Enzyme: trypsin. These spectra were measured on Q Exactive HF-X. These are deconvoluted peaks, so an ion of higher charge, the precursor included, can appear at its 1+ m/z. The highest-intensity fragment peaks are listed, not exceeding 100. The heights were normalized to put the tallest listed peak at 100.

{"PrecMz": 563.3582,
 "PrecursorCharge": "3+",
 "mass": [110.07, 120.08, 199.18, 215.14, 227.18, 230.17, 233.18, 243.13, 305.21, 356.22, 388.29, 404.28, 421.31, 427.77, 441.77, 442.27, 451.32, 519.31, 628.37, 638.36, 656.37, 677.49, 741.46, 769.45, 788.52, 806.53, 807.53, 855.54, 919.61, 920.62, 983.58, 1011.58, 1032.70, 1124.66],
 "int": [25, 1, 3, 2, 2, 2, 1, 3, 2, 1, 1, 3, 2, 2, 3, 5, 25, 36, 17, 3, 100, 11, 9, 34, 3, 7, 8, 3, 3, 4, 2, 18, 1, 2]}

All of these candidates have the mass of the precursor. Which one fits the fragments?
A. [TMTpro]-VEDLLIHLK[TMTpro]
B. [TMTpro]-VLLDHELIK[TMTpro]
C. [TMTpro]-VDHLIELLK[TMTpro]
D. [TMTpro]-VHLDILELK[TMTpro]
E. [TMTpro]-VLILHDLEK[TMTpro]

The answer is C. Looking at matched b and y ions, we get 3 for A, 7 for B, 12 for C, 7 for D and 2 for E.

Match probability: 0.99
Annotation: [(110.07, "H immonium"), (199.18, "int(LI-CO)"), (215.14, "int(IE-CO)"), (227.18, "int(LI)"), (243.13, "int(IE)"), (305.21, "cleaved tag"), (356.22, "int(LIE)"), (404.28, "b1"), (441.77, "b5++"), (451.32, "y1"), (519.31, "b2"), (628.37, "a3"), (638.36, "b3-H2O"), (656.37, "b3"), (677.49, "y3"), (741.46, "a4"), (769.45, "b4"), (788.52, "y4-H2O"), (806.53, "y4"), (919.61, "y5"), (983.58, "a6"), (1011.58, "b6"), (1032.70, "y6"), (1124.66, "b7")]